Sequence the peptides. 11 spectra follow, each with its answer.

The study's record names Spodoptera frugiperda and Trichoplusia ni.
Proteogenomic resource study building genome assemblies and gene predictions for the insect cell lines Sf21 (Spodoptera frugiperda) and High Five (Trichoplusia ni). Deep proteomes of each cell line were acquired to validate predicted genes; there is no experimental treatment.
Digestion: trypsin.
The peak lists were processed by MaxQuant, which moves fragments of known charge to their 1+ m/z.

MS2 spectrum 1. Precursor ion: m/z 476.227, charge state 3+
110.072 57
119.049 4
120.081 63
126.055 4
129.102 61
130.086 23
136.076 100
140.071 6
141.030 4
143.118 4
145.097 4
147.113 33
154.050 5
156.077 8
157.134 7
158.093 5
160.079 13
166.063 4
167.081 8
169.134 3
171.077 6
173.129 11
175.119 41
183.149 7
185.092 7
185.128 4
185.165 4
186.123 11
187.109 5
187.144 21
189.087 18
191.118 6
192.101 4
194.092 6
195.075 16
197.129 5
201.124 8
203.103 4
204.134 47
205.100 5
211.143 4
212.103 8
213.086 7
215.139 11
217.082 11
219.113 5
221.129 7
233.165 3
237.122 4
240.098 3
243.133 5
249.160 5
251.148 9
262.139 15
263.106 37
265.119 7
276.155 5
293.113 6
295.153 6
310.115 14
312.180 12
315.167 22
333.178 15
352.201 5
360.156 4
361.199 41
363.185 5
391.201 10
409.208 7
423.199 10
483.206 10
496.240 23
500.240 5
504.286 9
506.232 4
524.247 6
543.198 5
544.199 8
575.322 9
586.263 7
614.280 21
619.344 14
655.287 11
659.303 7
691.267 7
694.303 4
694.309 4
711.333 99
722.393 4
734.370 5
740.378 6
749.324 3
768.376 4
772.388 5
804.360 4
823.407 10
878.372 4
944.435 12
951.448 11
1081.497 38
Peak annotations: 110.072 [imm(H)]; 129.102 [y1-H2O]; 130.086 [y1-NH3]; 136.076 [imm(Y)]; 147.113 [y1]; 186.123 [y2-H2O]; 187.109 [y2-NH3]; 204.134 [y2]; 205.100 [a2]; 310.115 [internal-HGD]; 315.167 [y3-H2O]; 333.178 [y3]; 352.201 [internal-TIH]; 423.199 [internal-IHGD]; 496.240 [y4]; 655.287 [b6]; 659.303 [y5]; 740.378 [a7]; 768.376 [b7]; 772.388 [y6]; 944.435 [y8]; 1081.497 [y9]
Candidate: MTIHGDLYYEGK (firm, 99%)
Mods: none | Intensity explained: 39% | Observed mass: 1425.659 Da

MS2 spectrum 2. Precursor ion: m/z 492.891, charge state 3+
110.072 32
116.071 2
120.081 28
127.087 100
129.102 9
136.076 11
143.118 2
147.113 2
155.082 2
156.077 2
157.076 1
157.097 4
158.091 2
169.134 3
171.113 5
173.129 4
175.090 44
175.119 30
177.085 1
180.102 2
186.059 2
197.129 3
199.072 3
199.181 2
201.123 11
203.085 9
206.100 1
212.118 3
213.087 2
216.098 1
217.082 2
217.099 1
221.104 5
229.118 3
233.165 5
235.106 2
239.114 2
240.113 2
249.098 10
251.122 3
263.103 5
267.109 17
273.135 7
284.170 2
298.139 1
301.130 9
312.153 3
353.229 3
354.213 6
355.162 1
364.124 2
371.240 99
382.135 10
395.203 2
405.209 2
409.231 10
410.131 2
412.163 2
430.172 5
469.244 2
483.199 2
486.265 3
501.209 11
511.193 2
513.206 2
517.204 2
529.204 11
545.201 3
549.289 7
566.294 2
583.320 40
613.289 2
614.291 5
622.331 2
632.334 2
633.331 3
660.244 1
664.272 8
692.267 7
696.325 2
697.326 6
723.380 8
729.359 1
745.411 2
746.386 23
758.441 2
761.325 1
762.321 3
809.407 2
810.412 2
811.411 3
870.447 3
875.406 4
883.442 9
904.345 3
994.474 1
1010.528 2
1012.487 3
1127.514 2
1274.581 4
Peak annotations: 110.072 [imm(H)]; 120.081 [imm(F)]; 136.076 [imm(Y)]; 158.091 [y1-NH3]; 169.134 [internal-PV-CO]; 175.090 [a2]; 175.119 [y1]; 197.129 [internal-PV]; 203.085 [b2]; 213.087 [internal-PD]; 235.106 [internal-FD-CO]; 239.114 [internal-EH-CO]; 249.098 [internal-EH-H2O]; 263.103 [internal-FD]; 267.109 [internal-EH]; 273.135 [internal-HY-CO]; 301.130 [internal-HY]; 312.153 [internal-DPV]; 353.229 [y3-H2O]; 354.213 [y3-NH3]; 364.124 [internal-DEH-H2O]; 371.240 [y3]; 382.135 [internal-DEH]; 412.163 [internal-EHY-H2O]; 430.172 [internal-EHY]; 469.244 [y4-NH3]; 486.265 [y4]; 513.206 [internal-HYPD]; 529.204 [internal-FDEH]; 545.201 [internal-DEHY]; 566.294 [y5-NH3]; 583.320 [y5]; 729.359 [y6-NH3]; 746.386 [y6]; 883.442 [y7]; 994.474 [y8-H2O]; 1012.487 [y8]; 1127.514 [y9]; 1274.581 [y10]
Candidate: AMFDEHYPDPVR (firm, 99%)
Mods: none | Intensity explained: 61% | Observed mass: 1475.651 Da

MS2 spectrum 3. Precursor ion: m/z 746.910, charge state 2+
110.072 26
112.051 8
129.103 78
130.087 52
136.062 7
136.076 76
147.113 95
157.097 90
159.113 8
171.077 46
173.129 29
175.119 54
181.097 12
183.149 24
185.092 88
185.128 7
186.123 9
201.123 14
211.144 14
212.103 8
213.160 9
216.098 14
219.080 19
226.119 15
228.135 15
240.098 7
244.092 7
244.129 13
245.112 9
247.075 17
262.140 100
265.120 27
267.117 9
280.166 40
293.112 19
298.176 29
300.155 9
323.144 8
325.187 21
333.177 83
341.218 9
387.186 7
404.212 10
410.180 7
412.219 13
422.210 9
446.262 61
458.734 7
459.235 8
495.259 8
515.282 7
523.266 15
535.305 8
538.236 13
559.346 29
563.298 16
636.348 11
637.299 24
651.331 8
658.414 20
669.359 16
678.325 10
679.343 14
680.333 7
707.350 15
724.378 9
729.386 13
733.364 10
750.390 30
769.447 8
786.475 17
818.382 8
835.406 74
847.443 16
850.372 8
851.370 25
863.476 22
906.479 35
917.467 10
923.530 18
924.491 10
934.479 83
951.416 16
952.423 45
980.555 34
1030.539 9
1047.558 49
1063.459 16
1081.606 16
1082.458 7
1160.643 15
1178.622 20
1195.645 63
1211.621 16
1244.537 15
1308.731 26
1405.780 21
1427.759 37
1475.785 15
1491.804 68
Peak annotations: 110.072 [imm(H)]; 129.103 [y1-H2O]; 130.087 [y1-NH3]; 147.113 [y1]; 157.097 [a2]; 183.149 [internal-PI-CO]; 185.092 [b2]; 185.128 [internal-LA]; 211.144 [internal-PI]; 213.160 [internal-VI]; 216.098 [internal-NT]; 228.135 [internal-IN]; 244.129 [y2-H2O]; 245.112 [y2-NH3]; 262.140 [y2]; 280.166 [b3-H2O]; 298.176 [b3]; 300.155 [internal-LAD]; 323.144 [internal-GHQ]; 325.187 [internal-PIN]; 333.177 [y3]; 341.218 [internal-QVI]; 410.180 [internal-NTGH]; 412.219 [b4]; 446.262 [y4]; 458.734 [b9-H2O^2]; 459.235 [b9-H2O^2 isotope]; 495.259 [b5-H2O]; 515.282 [b10-H2O^2]; 559.346 [y5]; 658.414 [y6]; 707.350 [b7]; 769.447 [y7-NH3]; 786.475 [y7]; 818.382 [b8-NH3]; 835.406 [b8]; 906.479 [a9]; 923.530 [y8]; 934.479 [b9]; 980.555 [y9]; 1030.539 [b10-NH3]; 1047.558 [b10]; 1081.606 [y10]; 1160.643 [b11]; 1178.622 [y11-NH3]; 1195.645 [y11]; 1308.731 [y12]; 1405.780 [y13]
Candidate: SPINTGHQVILADK (firm, 99%)
Mods: none | Intensity explained: 61% | Observed mass: 1491.805 Da

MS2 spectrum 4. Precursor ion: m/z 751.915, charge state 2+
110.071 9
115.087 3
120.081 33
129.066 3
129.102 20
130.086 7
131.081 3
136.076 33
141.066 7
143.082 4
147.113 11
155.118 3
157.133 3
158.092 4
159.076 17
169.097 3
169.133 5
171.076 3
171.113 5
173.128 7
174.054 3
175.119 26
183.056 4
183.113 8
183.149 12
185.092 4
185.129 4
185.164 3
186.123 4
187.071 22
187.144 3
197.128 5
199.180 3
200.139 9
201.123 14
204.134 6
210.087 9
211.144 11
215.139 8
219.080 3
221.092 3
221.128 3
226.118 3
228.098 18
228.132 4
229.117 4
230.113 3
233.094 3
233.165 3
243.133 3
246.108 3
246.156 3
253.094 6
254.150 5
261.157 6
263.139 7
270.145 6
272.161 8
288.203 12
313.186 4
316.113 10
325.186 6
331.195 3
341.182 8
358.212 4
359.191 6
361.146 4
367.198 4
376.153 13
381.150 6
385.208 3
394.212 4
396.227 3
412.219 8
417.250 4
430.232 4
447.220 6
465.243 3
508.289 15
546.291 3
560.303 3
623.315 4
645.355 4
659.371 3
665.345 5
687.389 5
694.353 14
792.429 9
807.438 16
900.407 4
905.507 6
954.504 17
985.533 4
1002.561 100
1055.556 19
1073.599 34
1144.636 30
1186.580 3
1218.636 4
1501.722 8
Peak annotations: 120.081 [imm(F)]; 131.081 [a2]; 141.066 [b2-H2O]; 158.092 [y1-NH3]; 159.076 [b2]; 175.119 [y1]; 228.098 [b3-H2O]; 246.108 [b3]; 254.150 [internal-SLA-H2O]; 272.161 [internal-SLA]; 288.203 [y2]; 331.195 [a4]; 341.182 [b4-H2O]; 358.212 [internal-PLF]; 359.191 [b4]; 412.219 [b5-H2O]; 417.250 [y3]; 430.232 [b5]; 546.291 [y4]; 645.355 [y5]; 792.429 [y6]; 905.507 [y7]; 985.533 [y8-NH3]; 1002.561 [y8]; 1073.599 [y9]; 1144.636 [y10]
Candidate: ASSLAAPLFVEEIR (firm, 99%)
Mods: none | Intensity explained: 42% | Observed mass: 1501.815 Da

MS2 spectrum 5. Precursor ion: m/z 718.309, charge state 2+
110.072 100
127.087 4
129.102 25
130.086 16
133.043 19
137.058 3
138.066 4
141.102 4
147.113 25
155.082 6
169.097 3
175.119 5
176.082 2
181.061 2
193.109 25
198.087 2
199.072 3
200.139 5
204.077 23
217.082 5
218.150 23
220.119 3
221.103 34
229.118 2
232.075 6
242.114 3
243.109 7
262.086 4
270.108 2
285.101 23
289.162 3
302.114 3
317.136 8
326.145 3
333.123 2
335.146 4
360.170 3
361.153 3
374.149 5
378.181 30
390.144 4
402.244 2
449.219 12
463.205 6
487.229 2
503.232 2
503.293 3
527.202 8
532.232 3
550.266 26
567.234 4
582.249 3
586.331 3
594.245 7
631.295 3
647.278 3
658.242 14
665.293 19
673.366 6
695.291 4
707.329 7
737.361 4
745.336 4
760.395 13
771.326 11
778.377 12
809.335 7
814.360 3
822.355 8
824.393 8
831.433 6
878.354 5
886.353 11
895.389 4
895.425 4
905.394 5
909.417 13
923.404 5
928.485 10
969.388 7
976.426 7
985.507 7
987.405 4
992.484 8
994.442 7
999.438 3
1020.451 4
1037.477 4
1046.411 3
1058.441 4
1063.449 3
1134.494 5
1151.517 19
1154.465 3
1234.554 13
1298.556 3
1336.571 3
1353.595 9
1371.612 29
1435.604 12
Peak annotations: 110.072 [imm(H)]; 129.102 [y1-H2O]; 130.086 [y1-NH3]; 133.043 [imm(C(cam))]; 147.113 [y1]; 199.072 [internal-DT-H2O]; 200.139 [y2-H2O]; 217.082 [internal-DT]; 218.150 [y2]; 221.103 [b2-CH4SO]; 229.118 [internal-ID]; 232.075 [internal-AC[+57.0215]]; 243.109 [internal-NQ]; 262.086 [internal-M[+15.9949]N]; 285.101 [b2]; 333.123 [internal-TAC[+57.0215]]; 335.146 [b3-CH4SO]; 360.170 [y3-H2O]; 361.153 [y3-NH3]; 374.149 [internal-NQM]; 378.181 [y3]; 390.144 [internal-M[+15.9949]NQ]; 449.219 [y4]; 463.205 [b4-CH4SO]; 527.202 [b4]; 550.266 [y5]; 594.245 [b5-CH4SO]; 647.278 [y6-H2O]; 658.242 [b5]; 665.293 [y6]; 707.329 [b6-CH4SO]; 771.326 [b6]; 778.377 [y7]; 822.355 [b7-CH4SO]; 886.353 [b7]; 909.417 [y8]; 923.404 [b8-CH4SO]; 969.388 [b8-H2O]; 987.405 [b8]; 994.442 [b9-CH4SO]; 1020.451 [y9-NH3]; 1037.477 [y9]; 1058.441 [b9]; 1134.494 [y10-NH3]; 1151.517 [y10]; 1154.465 [b10-CH4SO]; 1234.554 [y11-CH4SO]; 1298.556 [y11]; 1435.604 [precursor]
Candidate: HM[+15.9949]NQMIDTAC[+57.0215]AK (firm, 99%)
Mods: oxidation on M2 and carbamidomethylation on C10 | Intensity explained: 67% | Observed mass: 1434.603 Da

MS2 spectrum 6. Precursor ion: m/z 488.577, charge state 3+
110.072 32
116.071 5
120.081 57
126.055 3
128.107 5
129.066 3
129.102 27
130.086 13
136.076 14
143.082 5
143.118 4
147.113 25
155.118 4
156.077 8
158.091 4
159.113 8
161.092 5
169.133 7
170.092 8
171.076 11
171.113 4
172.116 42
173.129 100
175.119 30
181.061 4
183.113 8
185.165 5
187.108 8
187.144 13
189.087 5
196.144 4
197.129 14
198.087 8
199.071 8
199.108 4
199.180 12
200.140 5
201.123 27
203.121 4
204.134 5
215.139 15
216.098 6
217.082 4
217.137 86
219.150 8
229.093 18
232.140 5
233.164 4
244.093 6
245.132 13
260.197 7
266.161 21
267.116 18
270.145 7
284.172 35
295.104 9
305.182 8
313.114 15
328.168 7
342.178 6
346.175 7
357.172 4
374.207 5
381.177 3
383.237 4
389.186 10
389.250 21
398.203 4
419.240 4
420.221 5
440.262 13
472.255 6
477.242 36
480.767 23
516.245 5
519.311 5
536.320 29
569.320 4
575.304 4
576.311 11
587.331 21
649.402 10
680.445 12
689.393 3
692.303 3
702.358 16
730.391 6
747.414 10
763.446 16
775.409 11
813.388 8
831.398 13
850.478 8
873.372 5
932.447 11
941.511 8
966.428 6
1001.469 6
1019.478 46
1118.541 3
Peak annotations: 110.072 [imm(H)]; 120.081 [imm(F)]; 129.102 [y1-H2O]; 130.086 [y1-NH3]; 147.113 [y1]; 217.137 [a2]; 245.132 [b2]; 266.161 [y2-H2O]; 284.172 [y2]; 328.168 [b3-H2O]; 346.175 [b3]; 383.237 [y3]; 440.262 [y4]; 587.331 [y5]; 702.358 [y6]; 813.388 [y7-H2O]; 831.398 [y7]; 932.447 [y8]; 1001.469 [y9-H2O]; 1019.478 [y9]; 1118.541 [y10]
Candidate: MLTVSTEDFGVHK (firm, 99%)
Mods: none | Intensity explained: 36% | Observed mass: 1462.709 Da

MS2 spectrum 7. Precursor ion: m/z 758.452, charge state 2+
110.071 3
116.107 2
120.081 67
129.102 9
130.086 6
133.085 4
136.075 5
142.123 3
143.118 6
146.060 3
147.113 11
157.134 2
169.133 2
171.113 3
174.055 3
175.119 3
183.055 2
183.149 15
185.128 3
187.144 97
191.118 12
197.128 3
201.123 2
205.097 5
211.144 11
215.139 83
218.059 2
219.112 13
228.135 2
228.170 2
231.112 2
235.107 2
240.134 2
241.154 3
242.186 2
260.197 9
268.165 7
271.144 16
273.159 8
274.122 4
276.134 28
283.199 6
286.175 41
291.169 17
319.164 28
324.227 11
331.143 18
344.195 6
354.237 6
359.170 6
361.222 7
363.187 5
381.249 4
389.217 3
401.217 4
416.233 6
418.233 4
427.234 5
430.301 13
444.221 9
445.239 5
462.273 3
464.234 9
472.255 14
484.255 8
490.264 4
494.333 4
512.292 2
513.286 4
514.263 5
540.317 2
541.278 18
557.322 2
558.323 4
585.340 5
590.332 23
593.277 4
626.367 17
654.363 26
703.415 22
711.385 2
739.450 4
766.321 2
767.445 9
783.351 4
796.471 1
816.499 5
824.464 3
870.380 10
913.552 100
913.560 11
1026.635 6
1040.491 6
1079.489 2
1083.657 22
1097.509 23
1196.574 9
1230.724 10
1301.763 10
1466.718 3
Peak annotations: 120.081 [imm(F)]; 129.102 [y1-H2O]; 130.086 [y1-NH3]; 143.118 [internal-GL-CO]; 147.113 [y1]; 157.134 [internal-LA-CO]; 171.113 [internal-GL]; 183.149 [internal-LP-CO]; 185.128 [internal-LA]; 187.144 [a2]; 191.118 [internal-AF-CO]; 197.128 [b2-H2O]; 205.097 [internal-FG]; 211.144 [internal-LP]; 215.139 [b2]; 218.059 [internal-C[+57.0215]G]; 219.112 [internal-AF]; 242.186 [y2-H2O]; 260.197 [y2]; 268.165 [b3-H2O]; 274.122 [internal-LC[+57.0215]]; 276.134 [internal-AFG]; 286.175 [b3]; 324.227 [internal-LPI]; 331.143 [internal-LC[+57.0215]G]; 381.249 [internal-GLPI]; 389.217 [internal-LAFG]; 430.301 [y4]; 462.273 [a5]; 472.255 [b5-H2O]; 484.255 [internal-PILC[+57.0215]]; 490.264 [b5]; 541.278 [internal-PILC[+57.0215]G]; 585.340 [b6-H2O]; 590.332 [y5]; 654.363 [internal-PILC[+57.0215]GI]; 703.415 [y6]; 816.499 [y7]; 913.552 [y8]; 1026.635 [y9]; 1083.657 [y10]; 1230.724 [y11]; 1301.763 [y12]
Candidate: TLAFGLPILC[+57.0215]GILK (firm, 99%)
Mods: carbamidomethylation on C10 | Intensity explained: 70% | Observed mass: 1514.889 Da

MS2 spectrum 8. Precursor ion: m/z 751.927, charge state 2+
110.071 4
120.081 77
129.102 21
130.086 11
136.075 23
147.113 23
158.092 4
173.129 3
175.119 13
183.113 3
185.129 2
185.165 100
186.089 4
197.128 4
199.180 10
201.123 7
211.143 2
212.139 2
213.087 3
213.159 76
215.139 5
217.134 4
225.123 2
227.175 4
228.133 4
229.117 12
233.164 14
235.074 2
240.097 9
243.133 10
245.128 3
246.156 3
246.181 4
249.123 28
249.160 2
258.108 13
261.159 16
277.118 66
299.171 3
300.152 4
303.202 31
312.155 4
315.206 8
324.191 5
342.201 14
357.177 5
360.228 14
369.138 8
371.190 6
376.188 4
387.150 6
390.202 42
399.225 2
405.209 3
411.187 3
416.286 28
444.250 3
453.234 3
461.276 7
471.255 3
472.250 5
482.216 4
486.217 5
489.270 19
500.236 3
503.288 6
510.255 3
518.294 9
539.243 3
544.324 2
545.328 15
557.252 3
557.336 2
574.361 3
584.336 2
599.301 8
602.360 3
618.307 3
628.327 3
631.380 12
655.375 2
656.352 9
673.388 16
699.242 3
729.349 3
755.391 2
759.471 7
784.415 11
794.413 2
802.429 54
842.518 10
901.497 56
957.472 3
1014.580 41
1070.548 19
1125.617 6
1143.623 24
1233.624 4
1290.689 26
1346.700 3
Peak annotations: 120.081 [imm(F)]; 129.102 [y1-H2O]; 130.086 [y1-NH3]; 147.113 [y1]; 185.165 [a2]; 201.123 [internal-VE-CO]; 213.159 [b2]; 215.139 [internal-EL-CO]; 225.123 [internal-EL-H2O]; 229.117 [internal-VE]; 233.164 [internal-LF-CO]; 240.097 [internal-EQ-H2O]; 243.133 [internal-EL]; 246.181 [y2]; 249.123 [internal-FE-CO]; 258.108 [internal-EQ]; 261.159 [internal-LF]; 277.118 [internal-FE]; 300.152 [internal-ELG]; 303.202 [y3]; 324.191 [internal-ELV-H2O]; 342.201 [internal-ELV]; 357.177 [internal-VEQ]; 360.228 [b3]; 369.138 [internal-EQE-H2O]; 371.190 [internal-QEL]; 387.150 [internal-EQE]; 390.202 [internal-LFE]; 399.225 [internal-ELGV]; 416.286 [y4]; 461.276 [a4]; 471.255 [b4-H2O]; 486.217 [internal-VEQE]; 489.270 [b4]; 500.236 [internal-EQEL]; 503.288 [internal-LFEL]; 545.328 [y5]; 574.361 [a5]; 602.360 [b5]; 655.375 [y6-H2O]; 673.388 [y6]; 784.415 [y7-H2O]; 802.429 [y7]; 901.497 [y8]; 1014.580 [y9]; 1070.548 [b9-NH3]; 1125.617 [y10-H2O]; 1143.623 [y10]; 1290.689 [y11]
Candidate: VLFELVEQELGVK (firm, 99%)
Mods: none | Intensity explained: 81% | Observed mass: 1501.839 Da

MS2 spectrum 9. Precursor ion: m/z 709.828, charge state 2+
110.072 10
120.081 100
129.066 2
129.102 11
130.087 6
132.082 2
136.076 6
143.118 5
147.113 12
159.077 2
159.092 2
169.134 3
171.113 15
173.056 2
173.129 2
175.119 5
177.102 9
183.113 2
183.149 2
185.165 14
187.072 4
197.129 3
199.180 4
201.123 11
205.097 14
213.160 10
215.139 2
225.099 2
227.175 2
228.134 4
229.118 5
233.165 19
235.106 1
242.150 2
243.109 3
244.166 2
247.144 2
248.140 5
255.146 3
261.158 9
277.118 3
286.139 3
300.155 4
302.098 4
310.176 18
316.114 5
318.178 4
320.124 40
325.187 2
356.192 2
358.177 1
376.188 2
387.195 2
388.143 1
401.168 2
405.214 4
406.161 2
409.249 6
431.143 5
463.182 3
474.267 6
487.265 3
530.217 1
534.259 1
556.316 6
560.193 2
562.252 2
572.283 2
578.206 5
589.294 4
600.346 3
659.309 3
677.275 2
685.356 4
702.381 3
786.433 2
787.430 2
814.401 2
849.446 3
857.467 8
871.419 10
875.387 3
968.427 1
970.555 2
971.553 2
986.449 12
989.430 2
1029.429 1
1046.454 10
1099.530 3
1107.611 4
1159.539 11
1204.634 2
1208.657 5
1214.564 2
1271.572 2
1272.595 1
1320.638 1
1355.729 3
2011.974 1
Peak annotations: 120.081 [imm(F)]; 129.102 [y1-H2O]; 130.087 [y1-NH3]; 136.076 [imm(Y)]; 147.113 [y1]; 159.077 [internal-GE-CO]; 173.056 [internal-GD]; 177.102 [a2]; 187.072 [internal-GE]; 201.123 [internal-DL-CO]; 205.097 [b2]; 229.118 [internal-DL]; 247.144 [internal-FV]; 277.118 [internal-EF]; 286.139 [internal-GDL]; 302.098 [internal-DGE]; 310.176 [y2]; 316.114 [internal-GEE]; 320.124 [b3]; 358.177 [internal-EFV-H2O]; 376.188 [internal-EFV]; 401.168 [internal-GDLD]; 406.161 [internal-EEF]; 409.249 [y3]; 431.143 [internal-DGEE]; 463.182 [internal-GEEF]; 556.316 [y4]; 685.356 [y5]; 814.401 [y6]; 871.419 [y7]; 986.449 [y8]; 1099.530 [y9]; 1214.564 [y10]; 1271.572 [y11]
Candidate: FGDLDGEEFVYK (firm, 99%)
Mods: none | Intensity explained: 56% | Observed mass: 1417.641 Da

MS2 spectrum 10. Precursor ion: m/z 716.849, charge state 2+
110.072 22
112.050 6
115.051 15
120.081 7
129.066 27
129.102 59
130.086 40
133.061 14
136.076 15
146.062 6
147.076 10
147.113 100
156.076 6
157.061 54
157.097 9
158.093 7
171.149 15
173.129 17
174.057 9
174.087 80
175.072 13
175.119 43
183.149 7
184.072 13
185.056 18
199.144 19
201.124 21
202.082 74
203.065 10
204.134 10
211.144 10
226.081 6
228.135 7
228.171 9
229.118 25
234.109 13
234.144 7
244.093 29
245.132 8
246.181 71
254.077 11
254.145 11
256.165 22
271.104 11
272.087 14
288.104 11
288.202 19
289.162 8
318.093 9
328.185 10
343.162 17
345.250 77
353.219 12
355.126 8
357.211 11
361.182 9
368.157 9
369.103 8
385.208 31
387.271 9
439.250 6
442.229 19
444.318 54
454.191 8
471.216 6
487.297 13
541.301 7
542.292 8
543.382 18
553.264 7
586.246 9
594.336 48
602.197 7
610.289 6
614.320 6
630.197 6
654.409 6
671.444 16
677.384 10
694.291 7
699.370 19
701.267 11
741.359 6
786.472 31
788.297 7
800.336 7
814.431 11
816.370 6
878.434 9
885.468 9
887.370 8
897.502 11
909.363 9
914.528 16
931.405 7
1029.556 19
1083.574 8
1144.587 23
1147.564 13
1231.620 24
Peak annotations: 129.102 [y1-H2O]; 130.086 [y1-NH3]; 147.076 [internal-SS-CO]; 147.113 [y1]; 157.061 [internal-SS-H2O]; 171.149 [internal-VV-CO]; 174.087 [a2]; 175.072 [internal-SS]; 184.072 [b2-H2O]; 185.056 [b2-NH3]; 199.144 [internal-VV]; 202.082 [b2]; 203.065 [internal-SD]; 228.135 [internal-QV]; 228.171 [y2-H2O]; 244.093 [internal-DQ]; 246.181 [y2]; 271.104 [b3-H2O]; 272.087 [b3-NH3]; 318.093 [internal-SDD]; 343.162 [internal-DQV]; 345.250 [y3]; 442.229 [internal-DQVV]; 444.318 [y4]; 543.382 [y5]; 630.197 [b6-NH3]; 671.444 [y6]; 786.472 [y7]; 897.502 [y8-NH3]; 914.528 [y8]; 1029.556 [y9]; 1144.587 [y10]; 1231.620 [y11]
Candidate: NSSDDQDQVVVVK (firm, 99%)
Mods: none | Intensity explained: 56% | Observed mass: 1431.683 Da

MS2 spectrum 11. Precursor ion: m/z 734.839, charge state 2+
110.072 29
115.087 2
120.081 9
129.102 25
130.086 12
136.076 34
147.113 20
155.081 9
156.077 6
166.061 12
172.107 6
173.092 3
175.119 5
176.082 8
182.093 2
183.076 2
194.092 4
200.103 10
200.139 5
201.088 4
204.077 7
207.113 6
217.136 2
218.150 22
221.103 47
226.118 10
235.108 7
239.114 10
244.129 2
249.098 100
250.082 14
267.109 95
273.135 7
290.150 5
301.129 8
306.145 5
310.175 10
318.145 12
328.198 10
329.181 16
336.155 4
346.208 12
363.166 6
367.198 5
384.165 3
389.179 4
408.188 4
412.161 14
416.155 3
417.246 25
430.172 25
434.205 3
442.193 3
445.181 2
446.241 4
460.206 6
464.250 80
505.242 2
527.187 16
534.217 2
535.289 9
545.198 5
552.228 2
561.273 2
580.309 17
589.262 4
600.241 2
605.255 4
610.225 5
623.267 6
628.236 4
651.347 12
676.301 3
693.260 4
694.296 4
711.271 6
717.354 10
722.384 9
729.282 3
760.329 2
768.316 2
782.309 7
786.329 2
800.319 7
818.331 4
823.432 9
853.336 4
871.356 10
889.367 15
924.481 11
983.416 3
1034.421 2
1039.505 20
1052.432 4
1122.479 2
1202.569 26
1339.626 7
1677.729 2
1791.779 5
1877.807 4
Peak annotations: 110.072 [imm(H)]; 129.102 [y1-H2O]; 130.086 [y1-NH3]; 136.076 [imm(Y)]; 147.113 [y1]; 155.081 [internal-TA-H2O]; 172.107 [internal-AQ-CO]; 173.092 [internal-TA]; 200.103 [internal-AQ]; 200.139 [y2-H2O]; 207.113 [internal-AY-CO]; 218.150 [y2]; 226.118 [internal-TAA-H2O]; 235.108 [internal-AY]; 239.114 [a2]; 244.129 [internal-TAA]; 249.098 [b2-H2O]; 267.109 [b2]; 273.135 [internal-HY-CO]; 301.129 [internal-HY]; 306.145 [internal-AAY]; 328.198 [y3-H2O]; 329.181 [y3-NH3]; 346.208 [y3]; 363.166 [internal-YAQ]; 412.161 [b3-H2O]; 416.155 [internal-HYD]; 417.246 [y4]; 430.172 [b3]; 434.205 [internal-AYAQ]; 527.187 [b4-H2O]; 545.198 [b4]; 580.309 [y5]; 628.236 [b5-H2O]; 651.347 [y6]; 722.384 [y7]; 729.282 [b6-H2O]; 800.319 [b7-H2O]; 818.331 [b7]; 823.432 [y8]; 871.356 [b8-H2O]; 889.367 [b8]; 924.481 [y9]; 1034.421 [b9-H2O]; 1039.505 [y10]; 1052.432 [b9]; 1202.569 [y11]; 1339.626 [y12]
Candidate: EHYDTTAAYAQAK (firm, 99%)
Mods: none | Intensity explained: 66% | Observed mass: 1467.663 Da